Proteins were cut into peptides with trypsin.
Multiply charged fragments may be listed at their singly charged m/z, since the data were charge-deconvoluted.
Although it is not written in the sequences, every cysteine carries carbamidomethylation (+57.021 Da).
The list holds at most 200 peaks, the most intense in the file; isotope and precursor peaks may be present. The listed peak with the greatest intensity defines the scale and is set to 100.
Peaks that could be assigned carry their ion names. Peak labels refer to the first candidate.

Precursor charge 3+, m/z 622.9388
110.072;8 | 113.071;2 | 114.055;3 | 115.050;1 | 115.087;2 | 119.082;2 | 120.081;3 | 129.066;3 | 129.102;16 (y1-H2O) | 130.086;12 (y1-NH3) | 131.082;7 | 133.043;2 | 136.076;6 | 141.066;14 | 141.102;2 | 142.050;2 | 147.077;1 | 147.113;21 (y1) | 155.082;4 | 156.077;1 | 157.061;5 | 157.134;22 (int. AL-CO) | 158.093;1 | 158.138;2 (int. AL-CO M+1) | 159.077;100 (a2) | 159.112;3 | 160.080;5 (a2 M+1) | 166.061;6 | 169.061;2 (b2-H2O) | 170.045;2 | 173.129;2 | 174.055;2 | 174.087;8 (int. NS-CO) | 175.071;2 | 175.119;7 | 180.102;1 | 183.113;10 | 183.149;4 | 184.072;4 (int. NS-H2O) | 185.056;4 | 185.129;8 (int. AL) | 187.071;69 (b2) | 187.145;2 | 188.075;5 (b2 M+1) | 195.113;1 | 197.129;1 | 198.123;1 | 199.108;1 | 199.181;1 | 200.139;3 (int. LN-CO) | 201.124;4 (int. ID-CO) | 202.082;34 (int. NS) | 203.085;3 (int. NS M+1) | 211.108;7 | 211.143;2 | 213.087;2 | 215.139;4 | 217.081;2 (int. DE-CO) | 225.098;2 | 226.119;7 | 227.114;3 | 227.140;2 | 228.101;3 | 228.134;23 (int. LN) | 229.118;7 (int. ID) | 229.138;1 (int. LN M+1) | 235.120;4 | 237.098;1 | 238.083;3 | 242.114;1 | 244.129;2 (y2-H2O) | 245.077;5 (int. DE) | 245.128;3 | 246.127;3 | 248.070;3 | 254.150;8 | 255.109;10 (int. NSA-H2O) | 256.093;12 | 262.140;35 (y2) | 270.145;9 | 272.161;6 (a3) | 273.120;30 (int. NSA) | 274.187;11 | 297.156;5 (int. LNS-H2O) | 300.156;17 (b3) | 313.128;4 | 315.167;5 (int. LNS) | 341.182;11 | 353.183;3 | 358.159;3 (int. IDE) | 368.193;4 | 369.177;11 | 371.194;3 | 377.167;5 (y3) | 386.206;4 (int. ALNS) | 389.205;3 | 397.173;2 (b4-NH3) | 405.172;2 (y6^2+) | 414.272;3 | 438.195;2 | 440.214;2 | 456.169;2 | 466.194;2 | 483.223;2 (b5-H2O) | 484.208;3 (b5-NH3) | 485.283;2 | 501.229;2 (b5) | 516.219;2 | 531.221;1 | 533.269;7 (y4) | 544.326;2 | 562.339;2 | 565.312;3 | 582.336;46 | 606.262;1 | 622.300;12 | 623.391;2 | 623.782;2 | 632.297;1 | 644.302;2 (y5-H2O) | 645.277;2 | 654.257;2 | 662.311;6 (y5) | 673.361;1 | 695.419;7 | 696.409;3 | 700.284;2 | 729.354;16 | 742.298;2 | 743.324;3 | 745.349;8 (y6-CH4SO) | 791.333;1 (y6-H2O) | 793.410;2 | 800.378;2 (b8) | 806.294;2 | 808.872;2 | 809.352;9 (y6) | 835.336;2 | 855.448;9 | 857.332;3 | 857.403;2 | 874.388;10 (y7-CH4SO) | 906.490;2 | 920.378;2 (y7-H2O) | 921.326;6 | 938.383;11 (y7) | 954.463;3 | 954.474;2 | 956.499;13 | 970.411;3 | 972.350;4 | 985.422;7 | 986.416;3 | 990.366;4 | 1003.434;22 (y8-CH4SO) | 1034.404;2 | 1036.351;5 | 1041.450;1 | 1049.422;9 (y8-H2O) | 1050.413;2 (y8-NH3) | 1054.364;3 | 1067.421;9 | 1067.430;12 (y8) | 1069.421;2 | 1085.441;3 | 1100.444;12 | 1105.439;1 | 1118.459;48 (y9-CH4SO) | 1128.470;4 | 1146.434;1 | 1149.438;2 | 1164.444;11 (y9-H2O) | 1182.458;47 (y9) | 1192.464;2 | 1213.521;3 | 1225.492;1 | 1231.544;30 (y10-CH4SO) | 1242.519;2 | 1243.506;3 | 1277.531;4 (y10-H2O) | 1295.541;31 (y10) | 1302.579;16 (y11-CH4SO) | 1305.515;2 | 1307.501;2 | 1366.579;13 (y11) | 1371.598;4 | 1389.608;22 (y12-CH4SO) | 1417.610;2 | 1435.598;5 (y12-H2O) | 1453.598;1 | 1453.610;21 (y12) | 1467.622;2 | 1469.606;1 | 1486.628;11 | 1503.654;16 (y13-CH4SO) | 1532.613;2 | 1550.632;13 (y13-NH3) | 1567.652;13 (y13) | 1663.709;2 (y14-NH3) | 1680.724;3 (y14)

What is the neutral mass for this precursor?
Take the m/z, subtract 1.00728, multiply what remains by 3, and you get 1865.795 Da.

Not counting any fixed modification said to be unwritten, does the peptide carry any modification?
Yes, the peptide carries oxidation on M11.

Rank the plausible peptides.
DALNSAIDEEM[+15.9949]ERDDK (99%)

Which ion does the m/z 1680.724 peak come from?
m/z 1680.724 corresponds to y14, i.e. the last 14 residues (LNSAIDEEMERDDK), charge 1+.